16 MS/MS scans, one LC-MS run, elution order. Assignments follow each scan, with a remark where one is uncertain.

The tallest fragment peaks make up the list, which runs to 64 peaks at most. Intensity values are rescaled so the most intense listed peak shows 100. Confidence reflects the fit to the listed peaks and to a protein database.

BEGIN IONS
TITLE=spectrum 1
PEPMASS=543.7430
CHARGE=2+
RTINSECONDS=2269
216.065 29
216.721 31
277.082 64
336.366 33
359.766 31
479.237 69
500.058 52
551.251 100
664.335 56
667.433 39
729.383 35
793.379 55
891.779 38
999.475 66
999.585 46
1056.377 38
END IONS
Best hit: unidentified

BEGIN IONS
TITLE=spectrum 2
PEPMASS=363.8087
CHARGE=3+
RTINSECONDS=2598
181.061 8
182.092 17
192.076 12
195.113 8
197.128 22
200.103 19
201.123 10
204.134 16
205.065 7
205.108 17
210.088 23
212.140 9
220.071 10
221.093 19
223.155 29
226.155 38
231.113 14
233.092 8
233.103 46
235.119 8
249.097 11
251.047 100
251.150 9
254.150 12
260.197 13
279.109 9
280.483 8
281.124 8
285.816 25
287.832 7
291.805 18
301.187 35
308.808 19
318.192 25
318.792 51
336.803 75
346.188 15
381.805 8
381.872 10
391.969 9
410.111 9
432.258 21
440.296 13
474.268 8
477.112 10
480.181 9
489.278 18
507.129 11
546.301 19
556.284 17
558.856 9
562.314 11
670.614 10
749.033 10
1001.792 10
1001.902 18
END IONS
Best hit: unidentified

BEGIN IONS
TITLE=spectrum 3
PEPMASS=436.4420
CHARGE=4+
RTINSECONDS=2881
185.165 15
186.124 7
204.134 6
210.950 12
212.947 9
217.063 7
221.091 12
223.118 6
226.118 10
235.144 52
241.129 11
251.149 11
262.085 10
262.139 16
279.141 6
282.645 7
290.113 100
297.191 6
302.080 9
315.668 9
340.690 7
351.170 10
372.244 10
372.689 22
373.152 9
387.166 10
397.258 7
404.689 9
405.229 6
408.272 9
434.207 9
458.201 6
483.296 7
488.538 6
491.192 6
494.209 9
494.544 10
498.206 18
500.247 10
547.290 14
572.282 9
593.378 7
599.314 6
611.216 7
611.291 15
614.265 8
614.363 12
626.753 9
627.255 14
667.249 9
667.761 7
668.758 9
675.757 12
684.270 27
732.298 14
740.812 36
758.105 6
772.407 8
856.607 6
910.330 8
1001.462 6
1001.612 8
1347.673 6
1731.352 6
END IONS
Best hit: unassigned

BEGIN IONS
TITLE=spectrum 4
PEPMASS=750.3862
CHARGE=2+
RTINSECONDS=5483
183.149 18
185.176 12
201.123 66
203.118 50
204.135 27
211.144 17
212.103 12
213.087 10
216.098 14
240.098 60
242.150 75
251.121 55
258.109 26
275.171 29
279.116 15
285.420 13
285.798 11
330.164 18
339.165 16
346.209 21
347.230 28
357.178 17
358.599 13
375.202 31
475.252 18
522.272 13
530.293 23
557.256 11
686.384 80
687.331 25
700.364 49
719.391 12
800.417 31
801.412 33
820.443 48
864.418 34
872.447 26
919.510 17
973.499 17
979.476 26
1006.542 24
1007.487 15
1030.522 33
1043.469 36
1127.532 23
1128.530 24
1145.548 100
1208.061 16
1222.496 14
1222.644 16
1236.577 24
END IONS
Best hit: unknown

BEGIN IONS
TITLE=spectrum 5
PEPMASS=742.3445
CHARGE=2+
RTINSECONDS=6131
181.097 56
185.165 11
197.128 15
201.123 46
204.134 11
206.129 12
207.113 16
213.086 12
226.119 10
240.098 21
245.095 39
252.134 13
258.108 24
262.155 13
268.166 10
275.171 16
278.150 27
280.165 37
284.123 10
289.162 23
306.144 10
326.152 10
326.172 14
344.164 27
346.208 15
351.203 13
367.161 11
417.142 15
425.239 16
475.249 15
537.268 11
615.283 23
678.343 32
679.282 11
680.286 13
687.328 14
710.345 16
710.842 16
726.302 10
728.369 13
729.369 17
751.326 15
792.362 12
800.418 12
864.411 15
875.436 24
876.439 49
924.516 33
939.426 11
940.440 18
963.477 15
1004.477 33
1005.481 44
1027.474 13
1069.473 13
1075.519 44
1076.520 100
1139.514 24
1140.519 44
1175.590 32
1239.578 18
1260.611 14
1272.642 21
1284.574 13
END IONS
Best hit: not identified
Several fragments fit a peptide of similar m/z: TVEQYIEM[+15.9949]EAAGK/2 at m/z 742.85, with b(2) = 201.12 | y(2) = 204.13 | y(3) = 275.17 | y(4) = 346.21 | y(5) = 475.25 | y(7) = 751.33 | y(8) = 864.41 | y(9) = 1027.47 | y(11) = 1284.57

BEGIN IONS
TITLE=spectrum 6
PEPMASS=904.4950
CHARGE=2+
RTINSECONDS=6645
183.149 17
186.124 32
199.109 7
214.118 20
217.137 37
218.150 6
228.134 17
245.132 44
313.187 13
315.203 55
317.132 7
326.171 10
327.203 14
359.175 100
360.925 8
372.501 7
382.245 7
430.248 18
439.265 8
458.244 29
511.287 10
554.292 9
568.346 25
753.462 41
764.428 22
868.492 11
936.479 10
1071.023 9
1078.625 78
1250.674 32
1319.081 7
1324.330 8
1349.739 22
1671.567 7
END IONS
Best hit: no reliable match

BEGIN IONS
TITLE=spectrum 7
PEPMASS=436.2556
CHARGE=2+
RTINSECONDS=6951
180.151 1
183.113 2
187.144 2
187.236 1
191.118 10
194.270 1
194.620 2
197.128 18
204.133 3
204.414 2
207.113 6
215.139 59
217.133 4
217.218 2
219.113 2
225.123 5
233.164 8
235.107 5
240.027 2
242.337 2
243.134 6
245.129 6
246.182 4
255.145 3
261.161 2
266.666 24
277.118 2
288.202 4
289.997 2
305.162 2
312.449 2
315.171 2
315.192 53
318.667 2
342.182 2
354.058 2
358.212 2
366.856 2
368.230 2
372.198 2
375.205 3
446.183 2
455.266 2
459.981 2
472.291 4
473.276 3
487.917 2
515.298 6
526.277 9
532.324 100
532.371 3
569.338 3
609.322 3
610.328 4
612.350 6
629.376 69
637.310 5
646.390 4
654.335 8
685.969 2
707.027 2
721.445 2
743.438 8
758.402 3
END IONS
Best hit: no confident match

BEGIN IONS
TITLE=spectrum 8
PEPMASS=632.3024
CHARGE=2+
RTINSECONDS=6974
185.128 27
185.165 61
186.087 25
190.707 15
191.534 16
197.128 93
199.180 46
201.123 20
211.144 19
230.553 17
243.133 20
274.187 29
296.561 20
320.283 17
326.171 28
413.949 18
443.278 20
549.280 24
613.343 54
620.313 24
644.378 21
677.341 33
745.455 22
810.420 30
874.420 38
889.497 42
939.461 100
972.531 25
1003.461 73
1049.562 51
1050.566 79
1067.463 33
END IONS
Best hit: unknown

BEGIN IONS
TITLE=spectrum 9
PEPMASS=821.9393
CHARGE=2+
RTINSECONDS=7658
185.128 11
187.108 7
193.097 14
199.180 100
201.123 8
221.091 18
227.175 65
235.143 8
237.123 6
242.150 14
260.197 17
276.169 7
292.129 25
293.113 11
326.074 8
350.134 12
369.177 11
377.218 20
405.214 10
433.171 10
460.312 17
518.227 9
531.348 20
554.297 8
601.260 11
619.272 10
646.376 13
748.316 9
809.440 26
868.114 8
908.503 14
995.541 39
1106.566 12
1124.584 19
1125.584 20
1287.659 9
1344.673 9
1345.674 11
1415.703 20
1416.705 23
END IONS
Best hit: not identified
Several fragments fit a peptide of similar m/z: ILAGYESVYDATVIK/2 at m/z 821.44, with b(2) = 227.18 | y(2) = 260.20 | y(4) = 460.31 | y(5) = 531.35 | y(6) = 646.38 | y(7) = 809.44 | y(8) = 908.50 | y(9) = 995.54 | y(10) = 1124.58 | y(12) = 1344.67 | y(13) = 1415.70

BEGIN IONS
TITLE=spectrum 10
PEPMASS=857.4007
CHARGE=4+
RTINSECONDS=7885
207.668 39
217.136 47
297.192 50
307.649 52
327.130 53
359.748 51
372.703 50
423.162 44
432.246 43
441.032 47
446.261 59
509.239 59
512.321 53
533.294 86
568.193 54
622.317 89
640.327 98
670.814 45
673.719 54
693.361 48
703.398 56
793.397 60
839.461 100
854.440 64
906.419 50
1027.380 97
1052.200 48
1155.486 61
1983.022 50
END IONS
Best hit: none found

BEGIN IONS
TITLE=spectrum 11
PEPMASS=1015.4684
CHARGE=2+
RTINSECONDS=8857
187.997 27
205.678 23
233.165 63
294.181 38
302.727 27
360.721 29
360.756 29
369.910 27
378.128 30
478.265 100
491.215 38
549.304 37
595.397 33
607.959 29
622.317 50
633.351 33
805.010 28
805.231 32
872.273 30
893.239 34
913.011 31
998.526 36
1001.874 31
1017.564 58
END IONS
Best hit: none found

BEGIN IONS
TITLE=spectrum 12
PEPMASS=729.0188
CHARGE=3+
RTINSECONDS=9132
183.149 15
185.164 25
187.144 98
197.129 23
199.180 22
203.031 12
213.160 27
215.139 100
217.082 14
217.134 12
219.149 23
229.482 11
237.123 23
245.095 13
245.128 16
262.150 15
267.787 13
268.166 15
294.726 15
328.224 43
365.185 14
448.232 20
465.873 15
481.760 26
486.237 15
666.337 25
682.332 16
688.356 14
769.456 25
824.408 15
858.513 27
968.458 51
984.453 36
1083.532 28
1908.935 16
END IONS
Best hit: unassigned

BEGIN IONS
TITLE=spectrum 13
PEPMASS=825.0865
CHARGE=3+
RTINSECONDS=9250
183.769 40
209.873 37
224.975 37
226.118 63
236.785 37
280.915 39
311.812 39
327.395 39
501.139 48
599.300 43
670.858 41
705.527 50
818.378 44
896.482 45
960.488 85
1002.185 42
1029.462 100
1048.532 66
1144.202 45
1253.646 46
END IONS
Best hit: none found

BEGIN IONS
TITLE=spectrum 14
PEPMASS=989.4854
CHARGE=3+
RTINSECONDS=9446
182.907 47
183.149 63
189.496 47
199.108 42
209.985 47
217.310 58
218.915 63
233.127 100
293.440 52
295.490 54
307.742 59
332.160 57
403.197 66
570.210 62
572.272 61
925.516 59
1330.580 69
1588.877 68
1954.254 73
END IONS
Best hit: no confident match

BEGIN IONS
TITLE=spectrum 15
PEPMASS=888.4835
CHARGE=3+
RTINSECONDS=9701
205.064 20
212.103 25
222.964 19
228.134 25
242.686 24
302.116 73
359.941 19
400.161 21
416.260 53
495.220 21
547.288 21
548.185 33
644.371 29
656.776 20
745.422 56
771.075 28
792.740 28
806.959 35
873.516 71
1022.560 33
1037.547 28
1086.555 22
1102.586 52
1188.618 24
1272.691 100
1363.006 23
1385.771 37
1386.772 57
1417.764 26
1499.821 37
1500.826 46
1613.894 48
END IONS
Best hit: not identified
Several fragments fit a peptide of similar m/z: ASM[+15.9949]PGMMDTILNLGLNDKTVEGLAR/3 at m/z 888.44, with y(4) = 416.26 | y(6) = 644.37 | y(7) = 745.42 | y(8) = 873.52 | y(10) = 1102.59 | y(12) = 1272.69 | y(13) = 1385.77 | y(14) = 1499.82

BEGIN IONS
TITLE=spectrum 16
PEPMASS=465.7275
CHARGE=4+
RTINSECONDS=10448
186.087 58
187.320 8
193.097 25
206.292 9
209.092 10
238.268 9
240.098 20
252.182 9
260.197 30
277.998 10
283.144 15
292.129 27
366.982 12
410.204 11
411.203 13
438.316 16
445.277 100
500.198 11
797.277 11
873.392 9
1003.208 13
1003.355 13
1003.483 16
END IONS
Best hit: unidentified

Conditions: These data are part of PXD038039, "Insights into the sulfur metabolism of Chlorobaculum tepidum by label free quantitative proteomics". Sample organism: Chlorobaculum tepidum TLS. Conditions of this sample: material: whole cell lysate; time: 40 hours post incubation. enzyme=trypsin. The fragmentation method was HCD.